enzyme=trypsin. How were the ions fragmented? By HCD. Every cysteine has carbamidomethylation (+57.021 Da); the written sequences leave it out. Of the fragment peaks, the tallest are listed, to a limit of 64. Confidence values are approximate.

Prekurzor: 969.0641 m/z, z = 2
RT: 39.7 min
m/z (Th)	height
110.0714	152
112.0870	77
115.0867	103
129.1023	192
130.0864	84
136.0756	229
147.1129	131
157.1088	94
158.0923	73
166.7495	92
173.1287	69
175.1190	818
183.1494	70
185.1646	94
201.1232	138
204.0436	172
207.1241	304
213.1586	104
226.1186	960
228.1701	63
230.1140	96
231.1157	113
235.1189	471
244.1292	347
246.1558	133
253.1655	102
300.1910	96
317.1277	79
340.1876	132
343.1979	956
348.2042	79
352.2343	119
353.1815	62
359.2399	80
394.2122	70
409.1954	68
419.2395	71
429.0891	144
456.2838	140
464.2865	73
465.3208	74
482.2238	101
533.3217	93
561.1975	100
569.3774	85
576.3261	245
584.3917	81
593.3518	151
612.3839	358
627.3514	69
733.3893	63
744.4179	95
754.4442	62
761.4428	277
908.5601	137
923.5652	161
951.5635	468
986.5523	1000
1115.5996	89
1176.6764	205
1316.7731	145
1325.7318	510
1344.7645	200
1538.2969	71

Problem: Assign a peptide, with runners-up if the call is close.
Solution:
1. [Carbamyl]-SIVIRPLEPQPAPHLAR (confident, 99%)

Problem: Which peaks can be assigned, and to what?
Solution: y1 = 175.1190, y2 = 246.1558, y3 = 359.2399, y5 = 593.3518, y7 = 761.4428, y9 = 986.5523, y10 = 1115.5996, y12 = 1325.7318, b2 = 244.1292, b3 = 343.1979, b4 = 456.2838, b5 = 612.3839, b8 = 951.5635, b10 = 1176.6764, b12 = 1344.7645, y1-H2O = 157.1088, y1-NH3 = 158.0923, y5-NH3 = 576.3261, y7-NH3 = 744.4179, b2-H2O = 226.1186, a5 = 584.3917, a8 = 923.5652, a12 = 1316.7731, internal IV-CO = 185.1646, internal PH-CO = 207.1241, internal IV = 213.1586, internal PH = 235.1189, internal PLE = 340.1876, internal PHL = 348.2042, internal APHL = 419.2395, imm. H = 110.0714, imm. R-NH3 = 112.0870

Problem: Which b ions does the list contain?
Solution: b2, b3, b4, b5, b8, b10 and b12.

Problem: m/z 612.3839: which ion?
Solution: m/z 612.3839 is assigned as b5, that is, the first 5 residues (SIVIR), charge 1+.

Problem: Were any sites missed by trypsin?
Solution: It has none.